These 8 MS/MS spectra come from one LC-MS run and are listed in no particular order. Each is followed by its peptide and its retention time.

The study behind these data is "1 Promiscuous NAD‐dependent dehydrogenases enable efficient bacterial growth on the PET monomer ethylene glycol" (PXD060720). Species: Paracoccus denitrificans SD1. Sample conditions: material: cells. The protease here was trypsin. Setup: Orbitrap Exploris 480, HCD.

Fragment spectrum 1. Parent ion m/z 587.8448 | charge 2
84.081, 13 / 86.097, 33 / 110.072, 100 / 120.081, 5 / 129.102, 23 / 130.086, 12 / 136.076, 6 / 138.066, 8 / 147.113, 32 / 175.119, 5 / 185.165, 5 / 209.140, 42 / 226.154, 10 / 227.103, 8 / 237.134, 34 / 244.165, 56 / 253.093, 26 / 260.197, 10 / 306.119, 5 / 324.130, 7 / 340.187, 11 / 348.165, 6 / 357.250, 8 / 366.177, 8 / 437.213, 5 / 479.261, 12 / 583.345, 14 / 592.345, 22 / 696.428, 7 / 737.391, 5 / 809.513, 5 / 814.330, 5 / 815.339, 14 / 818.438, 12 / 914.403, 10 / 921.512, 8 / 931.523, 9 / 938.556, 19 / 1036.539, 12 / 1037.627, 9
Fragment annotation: 84.08 Imm-K-NH3, 86.10 Imm-L/I, 110.07 Imm-H, 129.10 y1-H2O, 130.09 y1-NH3, 147.11 y1, 209.14 a2, 226.15 y2-H2O, 227.10 PE internal, 237.13 b2, 244.17 y2, 340.19 LPE internal, 348.17 b3-H2O, 357.25 y3, 366.18 b3, 479.26 b4, 583.35 y5, 592.35 b5, 696.43 y6, 809.51 y7, 818.44 b7, 931.52 b8, 938.56 y8, 1037.63 y9
First choice: HVEILPELPK
Certainty: 0.99
Eluted at 57.4 min

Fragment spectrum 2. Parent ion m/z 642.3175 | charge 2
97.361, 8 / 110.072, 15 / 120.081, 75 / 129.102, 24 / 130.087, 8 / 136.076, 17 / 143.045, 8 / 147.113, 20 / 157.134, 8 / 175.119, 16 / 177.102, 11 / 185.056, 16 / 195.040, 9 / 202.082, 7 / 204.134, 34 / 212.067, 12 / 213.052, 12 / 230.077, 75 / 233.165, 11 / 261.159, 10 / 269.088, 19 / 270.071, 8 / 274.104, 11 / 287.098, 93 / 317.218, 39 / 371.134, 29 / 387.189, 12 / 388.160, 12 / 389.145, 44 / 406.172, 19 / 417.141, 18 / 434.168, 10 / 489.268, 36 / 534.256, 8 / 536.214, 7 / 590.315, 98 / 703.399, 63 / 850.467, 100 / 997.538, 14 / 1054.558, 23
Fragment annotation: 120.08 Imm-F, 129.10 y1-H2O, 130.09 y1-NH3, 147.11 y1, 202.08 a2, 204.13 y2, 212.07 b2-H2O, 213.05 b2-NH3, 230.08 b2, 233.17 FI-CO internal, 261.16 FI internal, 269.09 b3-H2O, 270.07 b3-NH3, 274.10 TGD internal, 287.10 b3, 317.22 y3, 387.19 ITGD internal, 406.17 a4, 417.14 b4-NH3, 434.17 b4, 489.27 y5, 590.32 y6, 703.40 y7, 850.47 y8, 997.54 y9, 1054.56 y10
First choice: DNGFFITGDLGK
Certainty: 0.99
Eluted at 70.2 min

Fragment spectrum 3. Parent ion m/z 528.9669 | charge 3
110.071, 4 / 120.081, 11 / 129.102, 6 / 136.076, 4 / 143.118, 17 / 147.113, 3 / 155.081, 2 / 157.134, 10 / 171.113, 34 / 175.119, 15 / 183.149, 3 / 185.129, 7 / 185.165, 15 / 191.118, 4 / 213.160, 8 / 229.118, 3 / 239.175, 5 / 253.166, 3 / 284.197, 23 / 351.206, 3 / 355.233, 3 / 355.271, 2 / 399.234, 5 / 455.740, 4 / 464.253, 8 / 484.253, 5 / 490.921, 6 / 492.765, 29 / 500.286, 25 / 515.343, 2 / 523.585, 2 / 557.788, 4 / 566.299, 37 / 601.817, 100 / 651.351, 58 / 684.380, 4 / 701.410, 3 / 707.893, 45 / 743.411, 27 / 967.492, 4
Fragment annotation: 120.08 Imm-F, 143.12 a2, 155.08 GP internal, 157.13 AL-CO internal, 171.11 b2, 175.12 y1, 185.13 AL internal, 185.17 LV-CO internal, 213.16 LV internal, 284.20 b3, 351.21 y6^2+, 355.23 ALVA internal, 455.74 y8-NH3^2+, 464.25 y8^2+, 484.25 y9-NH3^2+, 492.77 y9^2+, 515.34 y4, 557.79 y10-NH3^2+, 566.30 y10^2+, 601.82 y11^2+, 651.35 y12^2+, 684.38 y6-NH3, 701.41 y6, 707.89 y13^2+, 743.41 y14^2+, 967.49 y9-NH3
First choice: VALVAFGPEGEALRR
Certainty: 0.99
Eluted at 60.9 min

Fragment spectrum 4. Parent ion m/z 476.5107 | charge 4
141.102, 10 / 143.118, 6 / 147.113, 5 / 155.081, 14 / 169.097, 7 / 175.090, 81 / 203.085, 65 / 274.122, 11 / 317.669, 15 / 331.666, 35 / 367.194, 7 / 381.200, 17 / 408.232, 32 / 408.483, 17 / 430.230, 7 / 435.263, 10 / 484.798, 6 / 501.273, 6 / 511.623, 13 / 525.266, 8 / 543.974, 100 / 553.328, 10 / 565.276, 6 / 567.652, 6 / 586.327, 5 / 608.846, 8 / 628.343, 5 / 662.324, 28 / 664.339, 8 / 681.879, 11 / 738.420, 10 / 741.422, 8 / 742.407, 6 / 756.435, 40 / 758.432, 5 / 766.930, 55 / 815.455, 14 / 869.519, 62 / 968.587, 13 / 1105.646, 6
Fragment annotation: 141.10 AP-CO internal, 147.11 y1, 155.08 PG internal, 169.10 AP internal, 175.09 a2, 203.09 b2, 274.12 b3, 408.23 y15^4+, 408.48 y15^4+ 13C, 430.23 y4, 435.26 y8^2+, 484.80 y9^2+, 511.62 y14^3+, 525.27 PGLEQ internal, 543.97 y15^3+, 553.33 y10^2+, 567.65 y16^3+, 586.33 y5, 608.85 y11-NH3^2+, 662.32 PGLEQH internal, 681.88 y12^2+, 738.42 y13^2+, 756.44 y7, 766.93 y14^2+, 815.46 y15^2+, 869.52 y8, 968.59 y9, 1105.65 y10
First choice: AMAPGLEQHVIGIRPGEK
Certainty: 0.99
Eluted at 47.0 min

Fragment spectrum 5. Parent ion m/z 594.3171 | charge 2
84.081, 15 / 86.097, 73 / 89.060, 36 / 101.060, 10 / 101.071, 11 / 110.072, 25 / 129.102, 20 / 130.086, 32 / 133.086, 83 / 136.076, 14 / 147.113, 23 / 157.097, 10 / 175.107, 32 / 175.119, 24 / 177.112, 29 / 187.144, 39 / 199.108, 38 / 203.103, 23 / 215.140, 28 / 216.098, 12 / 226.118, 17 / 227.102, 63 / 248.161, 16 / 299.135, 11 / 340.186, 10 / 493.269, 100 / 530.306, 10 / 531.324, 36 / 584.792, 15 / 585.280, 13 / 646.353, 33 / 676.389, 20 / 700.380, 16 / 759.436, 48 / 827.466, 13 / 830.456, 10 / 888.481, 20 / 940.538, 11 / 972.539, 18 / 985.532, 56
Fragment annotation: 86.10 Imm-L/I, 129.10 GV-CO internal, 157.10 GV internal, 175.11 a2, 175.12 y1, 199.11 TP internal, 203.10 b2, 227.10 PE internal, 340.19 PEI internal, 493.27 y9^2+, 531.32 y5, 646.35 y6, 759.44 y7, 888.48 y8, 985.53 y9
First choice: TTPEIDGVLSR
Certainty: 0.99
Eluted at 45.8 min

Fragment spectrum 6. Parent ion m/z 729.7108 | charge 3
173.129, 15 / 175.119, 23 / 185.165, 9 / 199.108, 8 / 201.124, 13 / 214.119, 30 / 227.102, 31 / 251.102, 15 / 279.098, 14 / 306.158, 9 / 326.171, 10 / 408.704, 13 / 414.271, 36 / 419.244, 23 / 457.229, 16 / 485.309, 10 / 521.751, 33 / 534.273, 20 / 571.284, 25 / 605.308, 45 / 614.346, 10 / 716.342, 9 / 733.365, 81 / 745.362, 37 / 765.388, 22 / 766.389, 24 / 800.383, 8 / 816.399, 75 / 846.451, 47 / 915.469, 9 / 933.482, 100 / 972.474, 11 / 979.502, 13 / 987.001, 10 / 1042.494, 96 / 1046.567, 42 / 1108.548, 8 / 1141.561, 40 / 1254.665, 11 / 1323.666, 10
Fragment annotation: 173.13 LS-CO internal, 175.12 y1, 199.11 PE-CO internal, 201.12 LS internal, 214.12 b3, 227.10 PE internal, 251.10 YD-CO internal, 279.10 YD internal, 306.16 y2, 326.17 PEV internal, 408.70 b8^2+, 419.24 y3, 457.23 b9^2+, 521.75 b10^2+, 534.27 y4, 571.28 b11^2+, 605.31 y5, 716.34 y6-NH3, 733.37 y6, 745.36 b7, 816.40 b8, 846.45 y7, 915.47 y8-H2O, 933.48 y8, 1042.49 b10, 1046.57 y9, 1141.56 b11, 1323.67 b13-H2O
First choice: AAARPYDAPEVLSLQADLMR
Certainty: 0.99
Eluted at 80.4 min

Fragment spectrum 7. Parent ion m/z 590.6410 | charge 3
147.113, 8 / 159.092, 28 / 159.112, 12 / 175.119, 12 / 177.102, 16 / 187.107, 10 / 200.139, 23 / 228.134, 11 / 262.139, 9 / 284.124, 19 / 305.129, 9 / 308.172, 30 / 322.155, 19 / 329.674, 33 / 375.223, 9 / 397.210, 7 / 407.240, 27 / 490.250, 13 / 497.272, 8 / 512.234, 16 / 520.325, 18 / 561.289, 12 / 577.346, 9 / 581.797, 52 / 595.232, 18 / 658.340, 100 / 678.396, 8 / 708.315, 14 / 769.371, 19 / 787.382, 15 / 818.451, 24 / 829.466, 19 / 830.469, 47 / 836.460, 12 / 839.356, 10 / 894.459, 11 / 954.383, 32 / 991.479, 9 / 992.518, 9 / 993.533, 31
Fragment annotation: 147.11 y1, 262.14 y2, 284.12 PAD internal, 308.17 b3, 329.67 y6^2+, 375.22 y3, 397.21 PADL internal, 407.24 b4, 490.25 y4, 512.23 PADLD internal, 520.33 b5, 561.29 y5, 577.35 b6, 658.34 y6, 678.40 b7, 769.37 y7-H2O, 787.38 y7, 818.45 b9-H2O, 836.46 b9, 991.48 y9
First choice: AVHVIGTTGFEPADLDK
Certainty: 0.99
Eluted at 56.5 min

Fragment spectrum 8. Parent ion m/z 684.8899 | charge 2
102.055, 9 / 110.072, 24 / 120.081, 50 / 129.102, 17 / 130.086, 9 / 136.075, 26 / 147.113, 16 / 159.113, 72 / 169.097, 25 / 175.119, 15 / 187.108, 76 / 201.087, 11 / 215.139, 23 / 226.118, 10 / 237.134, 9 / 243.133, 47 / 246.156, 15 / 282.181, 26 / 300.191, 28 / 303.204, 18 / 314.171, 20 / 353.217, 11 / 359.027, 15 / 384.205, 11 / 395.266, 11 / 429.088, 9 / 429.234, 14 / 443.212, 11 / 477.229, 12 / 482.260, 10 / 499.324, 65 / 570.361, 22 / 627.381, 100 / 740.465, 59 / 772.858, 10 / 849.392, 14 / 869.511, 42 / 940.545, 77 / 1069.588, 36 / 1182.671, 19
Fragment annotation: 102.06 Imm-E, 129.10 y1-H2O, 130.09 y1-NH3, 147.11 y1, 159.11 a2, 169.10 b2-H2O, 187.11 b2, 201.09 EA internal, 215.14 LE-CO internal, 226.12 GAP internal, 243.13 LE internal, 282.18 b3-H2O, 300.19 b3, 303.20 y3, 314.17 LEA internal, 353.22 PVGV internal, 429.23 b4, 443.21 LEAE internal, 482.26 b5-H2O, 499.32 y5, 570.36 y6, 627.38 y7, 740.47 y8, 869.51 y9, 940.55 y10, 1069.59 y11, 1182.67 y12
First choice: SVLEAELGAPVGVK
Certainty: 0.99
Eluted at 60.7 min